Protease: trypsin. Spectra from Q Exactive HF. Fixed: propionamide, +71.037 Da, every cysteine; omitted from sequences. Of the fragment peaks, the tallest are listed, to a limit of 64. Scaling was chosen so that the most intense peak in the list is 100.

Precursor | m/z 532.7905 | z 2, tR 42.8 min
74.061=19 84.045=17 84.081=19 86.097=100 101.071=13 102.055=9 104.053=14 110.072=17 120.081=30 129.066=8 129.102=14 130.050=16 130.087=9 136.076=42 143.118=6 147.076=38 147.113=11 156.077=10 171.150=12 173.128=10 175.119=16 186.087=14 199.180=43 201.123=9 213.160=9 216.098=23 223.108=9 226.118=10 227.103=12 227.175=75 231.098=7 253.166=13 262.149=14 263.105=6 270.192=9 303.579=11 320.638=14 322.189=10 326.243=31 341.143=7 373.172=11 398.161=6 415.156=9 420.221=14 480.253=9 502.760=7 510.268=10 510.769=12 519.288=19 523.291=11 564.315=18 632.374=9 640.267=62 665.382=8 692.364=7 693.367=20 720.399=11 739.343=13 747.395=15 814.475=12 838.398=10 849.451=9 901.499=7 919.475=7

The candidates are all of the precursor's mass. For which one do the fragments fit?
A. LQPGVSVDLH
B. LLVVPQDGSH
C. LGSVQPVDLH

B, that is, LLVVPQDGSH. Ion types: b and y; matched: 1 for A, 8 for B and 1 for C.

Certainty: very strong, 98%
Interpreted peaks: 84.045 -> imm. Q-NH3, 86.097 -> imm. L/I, 101.071 -> imm. Q, 110.072 -> imm. H, 156.077 -> y1, 199.180 -> a2, 227.175 -> b2, 263.105 -> y5-H2O 2+, 320.638 -> y6 2+, 326.243 -> b3, 341.143 -> int(PQD), 415.156 -> y4, 640.267 -> y6, 739.343 -> y7, 838.398 -> y8